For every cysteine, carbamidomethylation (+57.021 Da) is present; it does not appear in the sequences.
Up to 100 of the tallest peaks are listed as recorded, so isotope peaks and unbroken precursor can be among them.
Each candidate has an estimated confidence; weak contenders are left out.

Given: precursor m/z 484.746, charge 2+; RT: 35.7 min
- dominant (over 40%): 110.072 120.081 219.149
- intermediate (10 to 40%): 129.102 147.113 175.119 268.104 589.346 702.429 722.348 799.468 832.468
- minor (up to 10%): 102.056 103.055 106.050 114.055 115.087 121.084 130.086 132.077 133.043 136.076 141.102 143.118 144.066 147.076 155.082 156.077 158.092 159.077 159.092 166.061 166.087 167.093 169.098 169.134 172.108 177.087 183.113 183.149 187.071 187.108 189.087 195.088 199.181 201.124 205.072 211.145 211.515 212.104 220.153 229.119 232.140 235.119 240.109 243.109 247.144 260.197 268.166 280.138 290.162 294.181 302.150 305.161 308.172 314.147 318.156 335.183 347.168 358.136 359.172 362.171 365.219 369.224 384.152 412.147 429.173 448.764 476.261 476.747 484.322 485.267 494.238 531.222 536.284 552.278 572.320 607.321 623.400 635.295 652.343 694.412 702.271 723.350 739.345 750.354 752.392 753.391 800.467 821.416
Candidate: FVDAGNAFK
Chance of being right: 90%
Molecular formula: C45H65N11O13; Calculated mass: 967.4763 Da; Backbone bonds with an ion: 7 of 8; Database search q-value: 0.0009; Protein match: Alpha-soluble NSF attachment protein (NAPA, P54920); Taxon: Homo sapiens; Neutral mass: 967.477 Da; Specificity: one end was not made by the enzyme
Matched peaks:
120.081 → F immonium
219.149 → a2+
722.348 → y7+
147.113 → y1+
129.102 → y1-H2O+
130.086 → y1-NH3+
294.181 → y2+
121.084 → F immonium iso1
723.350 → y7+ iso1
607.321 → y6+
536.284 → y5+
247.144 → b2+
365.219 → y3+
243.109 → internal-AGN
358.136 → internal-DAGN
362.171 → b3+
220.153 → a2+ iso1
821.416 → y8+
314.147 → internal-AGNA

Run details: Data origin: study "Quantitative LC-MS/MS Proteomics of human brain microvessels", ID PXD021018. Sample source (organism): Homo sapiens. Sample conditions: material: brain microvessels; extract: tryptic peptides (FASP). Proteolysis was carried out with trypsin. The spectra come from Q Exactive HF, and fragmentation was by HCD.